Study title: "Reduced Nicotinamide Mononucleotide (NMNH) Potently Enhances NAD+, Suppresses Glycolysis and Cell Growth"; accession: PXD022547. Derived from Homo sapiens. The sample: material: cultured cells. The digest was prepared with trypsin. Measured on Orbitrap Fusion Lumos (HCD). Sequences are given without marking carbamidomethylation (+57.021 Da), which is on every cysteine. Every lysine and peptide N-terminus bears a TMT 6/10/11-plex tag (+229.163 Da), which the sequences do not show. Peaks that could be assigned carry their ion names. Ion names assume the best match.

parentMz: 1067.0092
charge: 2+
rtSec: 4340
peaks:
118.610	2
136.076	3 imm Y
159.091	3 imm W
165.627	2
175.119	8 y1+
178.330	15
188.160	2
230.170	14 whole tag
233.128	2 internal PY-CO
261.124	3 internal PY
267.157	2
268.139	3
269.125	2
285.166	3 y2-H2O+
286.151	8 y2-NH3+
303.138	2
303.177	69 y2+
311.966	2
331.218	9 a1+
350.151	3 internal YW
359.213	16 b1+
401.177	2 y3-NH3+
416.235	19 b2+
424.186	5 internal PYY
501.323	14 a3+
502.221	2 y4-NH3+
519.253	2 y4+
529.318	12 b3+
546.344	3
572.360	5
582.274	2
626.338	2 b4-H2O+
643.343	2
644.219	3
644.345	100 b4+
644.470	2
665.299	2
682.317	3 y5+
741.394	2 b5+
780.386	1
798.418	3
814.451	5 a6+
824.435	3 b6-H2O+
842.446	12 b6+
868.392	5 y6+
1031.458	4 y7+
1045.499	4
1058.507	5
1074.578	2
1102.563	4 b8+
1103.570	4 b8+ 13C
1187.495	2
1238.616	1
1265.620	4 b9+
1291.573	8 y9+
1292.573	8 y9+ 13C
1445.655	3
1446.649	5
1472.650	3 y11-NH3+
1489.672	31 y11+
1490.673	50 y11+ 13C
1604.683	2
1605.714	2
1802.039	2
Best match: EGIDPTPYYWYTDQR, almost certain
Molecular formula: C96[13C]4H138N21[15N]O30
Share of listed intensity explained: 85%
Cleavages seen: 12 of 14
Organism: Homo sapiens
Precursor neutral mass: 2132.004 Da
Order not shown by the fragments: P7-Y8, T12-D13